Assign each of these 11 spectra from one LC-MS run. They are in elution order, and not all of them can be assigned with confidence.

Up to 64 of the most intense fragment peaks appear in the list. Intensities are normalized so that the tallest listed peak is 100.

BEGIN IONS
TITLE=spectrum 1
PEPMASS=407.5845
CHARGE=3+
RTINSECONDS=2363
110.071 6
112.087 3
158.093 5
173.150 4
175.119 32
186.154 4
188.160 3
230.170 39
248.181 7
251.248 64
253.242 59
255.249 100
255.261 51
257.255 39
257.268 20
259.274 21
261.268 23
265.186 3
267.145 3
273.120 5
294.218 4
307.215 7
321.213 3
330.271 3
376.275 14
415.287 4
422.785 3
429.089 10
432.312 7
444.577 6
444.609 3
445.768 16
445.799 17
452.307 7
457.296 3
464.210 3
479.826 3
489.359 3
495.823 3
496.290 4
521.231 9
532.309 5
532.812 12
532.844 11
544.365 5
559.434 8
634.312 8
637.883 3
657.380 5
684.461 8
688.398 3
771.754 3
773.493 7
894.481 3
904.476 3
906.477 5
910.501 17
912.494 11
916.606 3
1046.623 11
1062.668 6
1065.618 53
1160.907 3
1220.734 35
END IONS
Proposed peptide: (tmt)-K(tmt)LGSSDR, strong, 90%
Organism: Cyprinodon variegatus | Residues the ladder does not order: S5-D6
Labelled peaks: 112.087 imm R-NH3, 158.093 y(1)-NH3, 175.119 y(1), 230.170 whole tag, 273.120 y(2)-NH3, 294.218 b(1)++, 422.785 b(4)++, 457.296 b(5)-H2O++, 464.210 y(4), 521.231 y(5), 559.434 a(1), 634.312 y(6), 1046.623 b(6), 1220.734 p

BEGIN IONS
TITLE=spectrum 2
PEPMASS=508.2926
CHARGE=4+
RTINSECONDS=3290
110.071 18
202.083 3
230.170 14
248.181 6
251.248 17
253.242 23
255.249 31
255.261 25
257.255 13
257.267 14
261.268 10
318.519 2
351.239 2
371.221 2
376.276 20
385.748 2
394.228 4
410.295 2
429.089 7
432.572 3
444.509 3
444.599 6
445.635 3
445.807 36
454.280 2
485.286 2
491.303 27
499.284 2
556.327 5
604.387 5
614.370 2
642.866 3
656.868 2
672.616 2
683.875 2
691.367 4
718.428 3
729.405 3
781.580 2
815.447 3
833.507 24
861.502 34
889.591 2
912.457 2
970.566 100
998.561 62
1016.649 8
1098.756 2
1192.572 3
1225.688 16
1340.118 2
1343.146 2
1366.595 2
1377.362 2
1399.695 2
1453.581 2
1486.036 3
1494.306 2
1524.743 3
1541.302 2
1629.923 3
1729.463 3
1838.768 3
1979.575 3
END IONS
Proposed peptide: (tmt)-K(tmt)NC(cam)HLNSNIDK(tmt), very strong, 99%
Residues the ladder does not order: K1-N2
Labelled peaks: 110.071 imm H, 230.170 whole tag, 351.239 b(2)++, 371.221 b(5)+++, 376.276 y(1), 394.228 y(5)-H2O++, 491.303 y(2), 556.327 b(5)++, 604.387 y(3), 656.868 b(7)++, 718.428 y(4), 833.507 a(3), 861.502 b(3), 970.566 a(4), 998.561 b(4), 1225.688 b(6)

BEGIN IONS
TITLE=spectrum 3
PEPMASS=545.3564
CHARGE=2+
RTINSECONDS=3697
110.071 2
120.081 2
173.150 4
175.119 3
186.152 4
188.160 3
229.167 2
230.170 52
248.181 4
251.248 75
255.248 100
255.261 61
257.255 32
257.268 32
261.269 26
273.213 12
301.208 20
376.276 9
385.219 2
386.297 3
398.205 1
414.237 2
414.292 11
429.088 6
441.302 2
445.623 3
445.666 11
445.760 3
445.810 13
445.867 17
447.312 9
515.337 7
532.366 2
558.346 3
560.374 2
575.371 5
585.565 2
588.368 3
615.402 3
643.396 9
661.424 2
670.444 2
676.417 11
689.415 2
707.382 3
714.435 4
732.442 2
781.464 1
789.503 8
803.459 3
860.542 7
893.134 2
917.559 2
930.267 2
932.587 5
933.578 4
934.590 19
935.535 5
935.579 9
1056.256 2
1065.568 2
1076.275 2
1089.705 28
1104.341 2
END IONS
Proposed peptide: no confident match

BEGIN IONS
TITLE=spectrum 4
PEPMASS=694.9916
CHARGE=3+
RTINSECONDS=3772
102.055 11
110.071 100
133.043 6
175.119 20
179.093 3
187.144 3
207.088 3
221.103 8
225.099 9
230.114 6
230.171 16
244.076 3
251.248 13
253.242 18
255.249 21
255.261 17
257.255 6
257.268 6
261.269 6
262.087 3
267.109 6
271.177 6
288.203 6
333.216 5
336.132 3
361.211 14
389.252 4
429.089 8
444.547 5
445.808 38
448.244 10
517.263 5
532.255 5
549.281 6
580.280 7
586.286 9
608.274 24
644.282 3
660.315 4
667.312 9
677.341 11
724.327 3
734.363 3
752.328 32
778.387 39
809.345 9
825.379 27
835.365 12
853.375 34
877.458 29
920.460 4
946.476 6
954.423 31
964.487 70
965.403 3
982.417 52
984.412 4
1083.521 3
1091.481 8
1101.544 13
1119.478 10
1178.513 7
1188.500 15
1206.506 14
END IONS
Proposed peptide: none found

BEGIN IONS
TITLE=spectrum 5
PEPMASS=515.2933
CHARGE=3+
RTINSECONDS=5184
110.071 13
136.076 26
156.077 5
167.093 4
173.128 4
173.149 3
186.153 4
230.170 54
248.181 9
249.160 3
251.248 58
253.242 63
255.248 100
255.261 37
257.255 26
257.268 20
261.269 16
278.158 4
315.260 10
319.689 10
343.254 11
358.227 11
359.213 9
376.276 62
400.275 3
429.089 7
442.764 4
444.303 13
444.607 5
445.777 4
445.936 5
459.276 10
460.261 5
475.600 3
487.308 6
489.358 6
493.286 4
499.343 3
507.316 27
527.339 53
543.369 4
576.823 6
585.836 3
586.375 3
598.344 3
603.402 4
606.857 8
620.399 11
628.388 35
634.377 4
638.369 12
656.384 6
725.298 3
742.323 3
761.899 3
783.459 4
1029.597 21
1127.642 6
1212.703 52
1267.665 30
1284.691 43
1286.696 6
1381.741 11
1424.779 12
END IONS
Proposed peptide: unassigned

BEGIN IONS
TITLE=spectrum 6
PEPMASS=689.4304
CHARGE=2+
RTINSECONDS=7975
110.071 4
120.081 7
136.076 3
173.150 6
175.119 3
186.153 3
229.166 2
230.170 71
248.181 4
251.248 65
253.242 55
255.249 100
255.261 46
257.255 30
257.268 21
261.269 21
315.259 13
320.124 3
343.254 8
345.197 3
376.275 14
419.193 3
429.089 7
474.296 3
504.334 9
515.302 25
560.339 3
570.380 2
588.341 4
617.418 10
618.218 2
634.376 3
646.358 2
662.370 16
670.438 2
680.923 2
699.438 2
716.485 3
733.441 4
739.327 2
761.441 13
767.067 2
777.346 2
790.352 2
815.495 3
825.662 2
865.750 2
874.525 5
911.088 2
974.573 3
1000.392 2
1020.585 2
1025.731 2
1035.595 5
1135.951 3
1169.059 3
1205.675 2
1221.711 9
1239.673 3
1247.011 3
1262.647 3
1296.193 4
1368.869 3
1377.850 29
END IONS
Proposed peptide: (tmt)-IGDFVLQK(tmt), moderate, 80%
Labelled peaks: 120.081 imm F, 230.170 whole tag, 315.259 a(1), 343.254 b(1), 376.275 y(1), 504.334 y(2), 515.302 b(3), 617.418 y(3), 634.376 a(4), 662.370 b(4), 716.485 y(4), 733.441 a(5), 761.441 b(5), 874.525 b(6), 1035.595 y(7), 1377.850 p

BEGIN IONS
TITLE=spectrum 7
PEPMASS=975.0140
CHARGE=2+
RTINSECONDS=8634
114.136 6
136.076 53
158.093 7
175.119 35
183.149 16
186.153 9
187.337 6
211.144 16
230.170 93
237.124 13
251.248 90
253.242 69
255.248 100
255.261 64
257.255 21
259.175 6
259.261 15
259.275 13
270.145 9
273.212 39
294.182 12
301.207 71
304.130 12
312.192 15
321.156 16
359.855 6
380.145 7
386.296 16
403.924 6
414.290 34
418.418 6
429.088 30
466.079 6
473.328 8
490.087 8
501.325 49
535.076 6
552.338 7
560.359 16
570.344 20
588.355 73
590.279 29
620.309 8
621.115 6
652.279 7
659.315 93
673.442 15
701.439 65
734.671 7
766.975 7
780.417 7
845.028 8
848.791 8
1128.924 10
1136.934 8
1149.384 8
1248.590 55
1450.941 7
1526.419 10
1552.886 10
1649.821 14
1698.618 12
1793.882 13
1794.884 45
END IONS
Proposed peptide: (tmt)-ALSSLPLTYDYSAYR, strong, 90%
Organism: Cyprinodon variegatus | Residues the ladder does not order: P6-D10, Y11-Y14
Labelled peaks: 136.076 imm Y, 158.093 y(1)-NH3, 175.119 y(1), 183.149 int(LP-CO), 211.144 int(LP), 230.170 whole tag, 273.212 a(1), 294.182 int(PLT-H2O), 301.207 b(1), 312.192 int(PLT), 321.156 y(2)-NH3, 380.145 int(TYD), 386.296 a(2), 414.290 b(2), 473.328 a(3), 501.325 b(3), 560.359 a(4), 570.344 b(4)-H2O, 588.355 b(4), 590.279 int(PLTYD), 659.315 y(5), 673.442 a(5), 701.439 b(5), 1248.590 y(10)

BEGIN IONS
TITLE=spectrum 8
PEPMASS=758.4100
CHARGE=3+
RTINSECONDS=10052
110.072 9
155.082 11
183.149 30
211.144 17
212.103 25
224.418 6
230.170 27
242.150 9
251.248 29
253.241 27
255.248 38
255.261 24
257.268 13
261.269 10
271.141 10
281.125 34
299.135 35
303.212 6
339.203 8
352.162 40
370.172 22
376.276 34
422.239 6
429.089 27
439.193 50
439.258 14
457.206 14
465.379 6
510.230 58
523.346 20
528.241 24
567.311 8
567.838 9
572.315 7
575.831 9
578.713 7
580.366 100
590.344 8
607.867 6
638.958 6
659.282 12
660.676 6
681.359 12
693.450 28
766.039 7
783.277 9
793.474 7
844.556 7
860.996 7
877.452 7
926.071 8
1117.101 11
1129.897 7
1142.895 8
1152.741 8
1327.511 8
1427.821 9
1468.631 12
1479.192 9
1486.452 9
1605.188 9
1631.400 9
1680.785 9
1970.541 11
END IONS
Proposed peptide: not identified

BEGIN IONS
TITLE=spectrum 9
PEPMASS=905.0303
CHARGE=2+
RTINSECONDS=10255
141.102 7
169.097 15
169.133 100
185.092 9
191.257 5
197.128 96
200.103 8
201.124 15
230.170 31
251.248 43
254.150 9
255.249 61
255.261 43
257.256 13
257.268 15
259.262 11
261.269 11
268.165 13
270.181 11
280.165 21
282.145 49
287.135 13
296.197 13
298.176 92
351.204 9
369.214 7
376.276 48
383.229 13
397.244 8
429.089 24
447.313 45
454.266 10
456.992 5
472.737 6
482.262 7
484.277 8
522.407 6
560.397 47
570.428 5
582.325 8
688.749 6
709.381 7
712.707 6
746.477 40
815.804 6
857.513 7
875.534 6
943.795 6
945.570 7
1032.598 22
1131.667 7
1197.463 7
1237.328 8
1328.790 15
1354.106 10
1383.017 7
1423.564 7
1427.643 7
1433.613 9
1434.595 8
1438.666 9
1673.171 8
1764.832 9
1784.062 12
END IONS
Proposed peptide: (ac)-AAPVTPVVSAQWLAK(tmt), very strong, 99%
Organism: Cyprinodon variegatus | Residues the ladder does not order: A1-A2, V4-T5, P6-V7, A10-Q11
Labelled peaks: 185.092 b(2), 230.170 whole tag, 254.150 a(3), 268.165 int(APV), 280.165 int(PVT-H2O), 282.145 b(3), 287.135 int(SAQ), 296.197 int(PVV), 298.176 int(PVT), 369.214 int(APVT), 376.276 y(1), 383.229 int(PVVS), 397.244 int(VTPV), 447.313 y(2), 454.266 a(5), 482.262 b(5), 560.397 y(3), 582.325 int(PVVSAQ), 746.477 y(4), 857.513 y(5)-NH3, 945.570 y(6), 1032.598 y(7), 1131.667 y(8)

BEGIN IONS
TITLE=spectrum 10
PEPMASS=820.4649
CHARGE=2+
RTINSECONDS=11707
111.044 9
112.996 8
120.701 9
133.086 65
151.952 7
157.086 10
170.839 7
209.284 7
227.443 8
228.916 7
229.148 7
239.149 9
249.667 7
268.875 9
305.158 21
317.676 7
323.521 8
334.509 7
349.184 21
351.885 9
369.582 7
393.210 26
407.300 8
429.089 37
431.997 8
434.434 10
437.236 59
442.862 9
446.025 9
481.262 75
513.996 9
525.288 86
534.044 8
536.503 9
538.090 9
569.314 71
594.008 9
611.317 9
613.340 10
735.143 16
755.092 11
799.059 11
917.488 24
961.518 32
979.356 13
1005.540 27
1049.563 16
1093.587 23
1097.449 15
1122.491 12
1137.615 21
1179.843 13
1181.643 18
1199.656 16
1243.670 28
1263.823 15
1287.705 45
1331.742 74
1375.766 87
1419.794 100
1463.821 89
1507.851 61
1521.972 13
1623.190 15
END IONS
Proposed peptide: not identified

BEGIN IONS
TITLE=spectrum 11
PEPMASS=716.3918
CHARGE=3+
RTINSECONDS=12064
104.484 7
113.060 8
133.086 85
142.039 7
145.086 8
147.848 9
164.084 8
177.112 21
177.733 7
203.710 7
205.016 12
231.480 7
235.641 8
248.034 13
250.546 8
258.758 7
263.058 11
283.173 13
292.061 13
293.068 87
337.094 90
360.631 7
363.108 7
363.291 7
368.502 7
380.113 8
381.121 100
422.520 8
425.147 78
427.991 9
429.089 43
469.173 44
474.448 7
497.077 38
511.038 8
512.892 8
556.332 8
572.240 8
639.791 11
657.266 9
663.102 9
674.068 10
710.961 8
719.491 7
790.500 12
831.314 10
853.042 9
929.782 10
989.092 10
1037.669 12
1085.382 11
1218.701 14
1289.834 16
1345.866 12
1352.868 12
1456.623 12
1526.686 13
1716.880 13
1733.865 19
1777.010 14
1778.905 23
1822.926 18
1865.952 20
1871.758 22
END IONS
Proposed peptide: none found

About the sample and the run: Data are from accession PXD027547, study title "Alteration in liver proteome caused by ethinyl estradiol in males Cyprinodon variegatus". The biological material was derived from Cyprinodon variegatus. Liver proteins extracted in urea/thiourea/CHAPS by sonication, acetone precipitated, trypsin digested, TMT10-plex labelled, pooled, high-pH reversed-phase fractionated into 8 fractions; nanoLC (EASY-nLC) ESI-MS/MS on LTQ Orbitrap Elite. Peptides were generated by digestion with trypsin. Spectra from LTQ Orbitrap Elite.